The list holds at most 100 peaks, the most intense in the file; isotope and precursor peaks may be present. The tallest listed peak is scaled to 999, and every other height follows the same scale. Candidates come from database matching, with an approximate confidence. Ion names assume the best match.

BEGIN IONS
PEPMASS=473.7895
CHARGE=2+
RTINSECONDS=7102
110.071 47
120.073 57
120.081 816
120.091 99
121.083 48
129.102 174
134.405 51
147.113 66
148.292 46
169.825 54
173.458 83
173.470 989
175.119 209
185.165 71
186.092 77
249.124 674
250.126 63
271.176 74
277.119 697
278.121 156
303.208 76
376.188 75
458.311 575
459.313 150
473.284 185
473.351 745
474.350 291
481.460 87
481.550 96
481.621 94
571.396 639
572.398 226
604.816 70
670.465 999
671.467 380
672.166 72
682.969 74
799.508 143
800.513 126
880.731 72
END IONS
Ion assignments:
ion	m/z
y6	670.465
immonium F	120.081
b2	277.119
a2	249.124
y5	571.396
y4	458.311
y6 13C	671.467
y5 13C	572.398
y1	175.119
b2 13C	278.121
y4 13C	459.313
y7	799.508
y7 13C	800.513
b3	376.188
y2-NH3	271.176
a2 13C	250.126
immonium F 13C	121.083
Sequence: FEVLGLLR
Certainty: confident, 99%
Modified residues: none; Molecular formula: C45H75N11O11; Mass error: -0.3 ppm; Matched intensity: 62%; Bonds covered: 5 of 7; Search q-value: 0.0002; Observed mass: 945.564 Da

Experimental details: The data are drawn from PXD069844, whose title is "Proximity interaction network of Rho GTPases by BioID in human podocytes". Sample source (organism): Homo sapiens. Protein cleavage by trypsin. Instrument used: Orbitrap Fusion.